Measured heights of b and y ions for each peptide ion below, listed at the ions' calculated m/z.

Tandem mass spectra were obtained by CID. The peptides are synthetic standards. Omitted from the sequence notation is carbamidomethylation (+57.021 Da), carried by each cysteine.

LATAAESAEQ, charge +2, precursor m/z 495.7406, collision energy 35
147.076; 10% y1
185.128; 2% b2
276.119; 15% y2
286.176; 5% b3
347.156; 5% y3
357.213; 5% b4
428.250; 23% b5
434.188; 54% y4
557.293; 100% b6
563.231; 13% y5
634.268; 7% y6
644.325; 10% b7
705.305; 2% y7
715.362; 11% b8
806.353; 1% y8
844.405; 47% b9
877.390; 1% y9

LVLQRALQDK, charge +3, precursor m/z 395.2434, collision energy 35
131.574; 1% y2^2
147.113; 1% y1
213.160; 20% b2
252.145; 1% y4^2
262.140; 1% y2
305.705; 1% b5^2
326.244; 1% b3
341.224; 1% b6^2
365.714; 1% y6^2
390.198; 1% y3
429.743; 3% y7^2
454.302; 1% b4
461.795; 1% b8^2
486.285; 100% y8^2
503.282; 1% y4
519.309; 1% b9^2
535.819; 9% y9^2
574.320; 1% y5
681.441; 1% b6
730.421; 1% y6

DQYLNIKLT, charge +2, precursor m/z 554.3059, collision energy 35
233.150; 23% y2
244.093; 50% b2
351.231; 1% y6^2
361.245; 67% y3
407.156; 36% b3
432.763; 4% y7^2
438.235; 10% b7^2
474.329; 21% y4
494.777; 61% b8^2
496.792; 4% y8^2
520.240; 31% b4
588.372; 59% y5
634.283; 14% b5
701.456; 50% y6
747.367; 89% b6
864.519; 100% y7
875.462; 49% b7
988.546; 70% b8
992.578; 1% y8

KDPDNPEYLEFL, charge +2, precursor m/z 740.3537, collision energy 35
244.129; 1% b2
279.170; 21% y2
334.156; 1% b6^2
341.182; 1% b3
398.677; 1% b7^2
408.213; 3% y3
456.209; 2% b4
480.209; 1% b8^2
521.297; 5% y4
536.751; 2% b9^2
570.252; 18% b5
601.272; 18% b10^2
674.806; 100% b11^2
684.360; 5% y5
796.347; 8% b7
813.403; 1% y6
910.456; 24% y7
959.411; 17% b8
1024.499; 2% y8
1072.495; 22% b9
1139.526; 1% y9
1201.537; 52% b10
1236.578; 4% y10
1348.606; 2% b11
1351.605; 1% y11

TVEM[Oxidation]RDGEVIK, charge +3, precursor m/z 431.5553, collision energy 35
147.113; 1% y1
180.136; 1% y3^2
201.123; 6% b2
260.197; 1% y2
317.155; 1% b5^2
330.166; 1% b3
359.265; 1% y3
374.668; 1% b6^2
408.732; 1% y7^2
467.700; 1% b8^2
477.201; 1% b4
482.250; 4% y8^2
488.308; 1% y4
517.235; 1% b9^2
545.329; 1% y5
546.771; 100% y9^2
596.306; 6% y10^2
633.302; 1% b5
660.356; 1% y6
748.329; 1% b6
805.351; 1% b7
816.457; 1% y7
934.393; 1% b8
1033.462; 1% b9

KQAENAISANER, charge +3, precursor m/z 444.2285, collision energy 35
129.084; 2% b2^2
175.119; 1% y1
209.606; 1% y3^2
245.124; 1% y4^2
257.161; 1% b2
286.145; 1% b5^2
288.640; 25% y5^2
304.162; 1% y2
321.664; 13% b6^2
328.198; 1% b3
345.182; 12% y6^2
378.206; 99% b7^2
380.701; 1% y7^2
418.204; 13% y3
421.722; 18% b8^2
457.241; 3% b4
489.242; 13% y4
502.244; 1% y9^2
514.262; 1% b10^2
571.283; 2% b5
576.274; 100% y5
578.783; 3% b11^2
601.792; 3% y11^2
642.321; 36% b6
689.358; 4% y6
755.405; 11% b7
760.395; 1% y7
842.437; 1% b8

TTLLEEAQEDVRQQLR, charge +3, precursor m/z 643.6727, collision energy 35
203.103; 4% b2
288.203; 3% y2
316.187; 4% b3
350.714; 3% y5^2
400.248; 12% y6^2
416.262; 4% y3
429.271; 8% b4
522.283; 9% y8^2
544.320; 4% y4
558.313; 24% b5
586.313; 10% y9^2
621.831; 29% y10^2
686.352; 31% y11^2
687.356; 8% b6
693.349; 5% b12^2
700.421; 2% y5
750.874; 76% y12^2
757.378; 4% b13^2
758.393; 11% b7
799.490; 3% y6
807.416; 71% y13^2
821.408; 4% b14^2
863.958; 100% y14^2
877.950; 4% b15^2
886.452; 3% b8
914.482; 2% y15^2
914.517; 2% y7
1015.494; 1% b9
1043.559; 3% y8
1130.521; 1% b10
1171.618; 1% y9
1242.655; 1% y10
1371.698; 1% y11

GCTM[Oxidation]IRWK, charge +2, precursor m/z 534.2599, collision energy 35
218.059; 30% b2
319.107; 15% b3
333.192; 45% y2
368.167; 1% b6^2
375.210; 13% y5^2
425.734; 76% y6^2
461.207; 9% b7^2
466.142; 14% b4
489.293; 100% y3
505.749; 60% y7^2
579.227; 10% b5
602.377; 62% y4
735.328; 65% b6
749.413; 48% y5
850.460; 86% y6
921.407; 56% b7
1010.491; 2% y7

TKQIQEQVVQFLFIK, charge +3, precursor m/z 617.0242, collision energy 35
204.136; 1% y3^2
230.150; 12% b2
260.197; 6% y2
300.179; 1% b5^2
334.213; 1% y5^2
358.208; 2% b3
364.701; 2% b6^2
398.242; 8% y6^2
407.265; 47% y3
428.730; 18% b7^2
447.776; 30% y7^2
471.293; 12% b4
478.264; 40% b8^2
497.310; 6% y8^2
520.349; 17% y4
527.798; 28% b9^2
561.340; 4% y9^2
591.828; 28% b10^2
599.351; 15% b5
665.362; 21% b11^2
667.418; 42% y5
689.890; 10% y11^2
721.904; 47% b12^2
728.394; 7% b6
746.432; 3% y12^2
795.438; 100% b13^2
795.476; 100% y6
810.461; 19% y13^2
851.980; 38% b14^2
856.452; 12% b7
874.509; 1% y14^2
894.545; 61% y7
955.521; 25% b8
993.613; 10% y8
1054.589; 6% b9
1121.672; 1% y9
1182.648; 1% b10
1250.714; 1% y10
1329.716; 1% b11
1378.773; 1% y11

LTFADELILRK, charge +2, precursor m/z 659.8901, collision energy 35
215.139; 4% b2
303.214; 9% y2
321.737; 1% y5^2
362.207; 2% b3
386.258; 2% y6^2
416.298; 18% y3
433.245; 4% b4
443.771; 3% y7^2
479.290; 6% y8^2
529.382; 24% y4
548.271; 15% b5
552.824; 100% y9^2
586.837; 8% b10^2
603.348; 27% y10^2
642.466; 29% y5
677.314; 3% b6
771.509; 51% y6
790.398; 6% b7
886.536; 41% y7
903.482; 5% b8
957.573; 30% y8
1016.566; 2% b9
1104.641; 29% y9
1172.667; 13% b10
1205.689; 2% y10

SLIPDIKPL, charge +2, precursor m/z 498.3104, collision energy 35
201.123; 20% b2
229.155; 3% y2
293.184; 1% y5^2
314.207; 34% b3
341.710; 13% y6^2
357.250; 2% y3
384.237; 1% b7^2
398.252; 19% y7^2
411.260; 1% b4
470.334; 2% y4
526.287; 1% b5
585.361; 1% y5
639.371; 3% b6
682.413; 100% y6
767.466; 2% b7
795.497; 6% y7
864.519; 1% b8

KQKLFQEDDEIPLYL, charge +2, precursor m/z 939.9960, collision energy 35
295.165; 6% y2
385.256; 1% b3
408.249; 1% y3
451.758; 1% b7^2
498.340; 1% b4
505.302; 44% y4
509.272; 1% b8^2
566.785; 1% b9^2
618.386; 3% y5
631.307; 1% b10^2
645.408; 3% b5
687.849; 3% b11^2
736.375; 8% b12^2
747.429; 1% y6
773.467; 4% b6
792.917; 33% b13^2
811.919; 1% y13^2
862.456; 1% y7
874.449; 79% b14^2
875.949; 3% y14^2
902.509; 4% b7
977.483; 1% y8
1017.536; 8% b8
1106.525; 1% y9
1132.563; 9% b9
1234.584; 1% y10
1261.606; 6% b10
1374.690; 100% b11
1381.652; 1% y11
1471.743; 1% b12
1494.736; 1% y12
1584.827; 2% b13
1622.831; 1% y13
1747.890; 1% b14
1750.890; 1% y14